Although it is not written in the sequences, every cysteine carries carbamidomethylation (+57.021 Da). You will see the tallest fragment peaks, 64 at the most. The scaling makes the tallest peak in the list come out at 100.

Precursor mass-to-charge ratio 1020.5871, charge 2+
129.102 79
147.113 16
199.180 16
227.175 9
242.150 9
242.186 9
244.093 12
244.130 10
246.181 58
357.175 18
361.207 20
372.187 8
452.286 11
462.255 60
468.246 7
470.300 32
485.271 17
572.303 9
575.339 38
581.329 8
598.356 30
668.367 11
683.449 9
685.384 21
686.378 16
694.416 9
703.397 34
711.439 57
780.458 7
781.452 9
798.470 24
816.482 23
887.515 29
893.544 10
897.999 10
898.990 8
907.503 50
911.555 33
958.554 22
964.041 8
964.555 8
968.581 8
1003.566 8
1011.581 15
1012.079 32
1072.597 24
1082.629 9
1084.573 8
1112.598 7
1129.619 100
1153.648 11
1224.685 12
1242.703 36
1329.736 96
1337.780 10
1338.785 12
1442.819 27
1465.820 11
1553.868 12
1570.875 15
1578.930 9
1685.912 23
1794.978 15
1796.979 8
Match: LLKDQLSLGNAALQITDVK
Estimated confidence: 99%
Modifications: none
Theoretical neutral mass: 2039.1627 Da
Backbone bonds with an ion: 18 of 18
Organism: Homo sapiens
Order not fixed by the main ion series: none
Marked peaks: 129.102 is y1-H2O | 147.113 is y1 | 199.180 is a2 | 227.175 is b2 | 242.150 is int QL | 242.186 is int LK | 244.093 is int DQ | 244.130 is int KD | 246.181 is y2 | 357.175 is int DQL | 361.207 is y3 | 372.187 is int KDQ | 452.286 is b4-H2O | 462.255 is y4 | 470.300 is b4 | 485.271 is int LKDQ | 575.339 is y5 | 581.329 is b5-NH3 | 598.356 is b5 | 683.449 is a6 | 685.384 is y6-H2O | 694.416 is b6-NH3 | 703.397 is y6 | 711.439 is b6 | 780.458 is b7-H2O | 781.452 is b7-NH3 | 798.470 is b7 | 816.482 is y7 | 887.515 is y8 | 893.544 is b8-H2O | 897.999 is b17 2+ | 898.990 is y17-NH3 2+ | 907.503 is y17 2+ | 911.555 is b8 | 958.554 is y9 | 964.041 is y18 2+ | 968.581 is b9 | 1011.581 is precursor-H2O 2+ | 1012.079 is precursor-NH3 2+ | 1072.597 is y10 | 1112.598 is y11-NH3 | 1129.619 is y11 | 1153.648 is b11 | 1224.685 is b12 | 1242.703 is y12 | 1329.736 is y13 | 1337.780 is b13 | 1338.785 is b13 13C | 1442.819 is y14 | 1570.875 is y15 | 1578.930 is b15 | 1685.912 is y16 | 1794.978 is b17 | 1796.979 is y17-NH3

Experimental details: The biological material was derived from Homo sapiens. Enzymatic digestion was performed using trypsin. The technique used to fragment the peptides was HCD.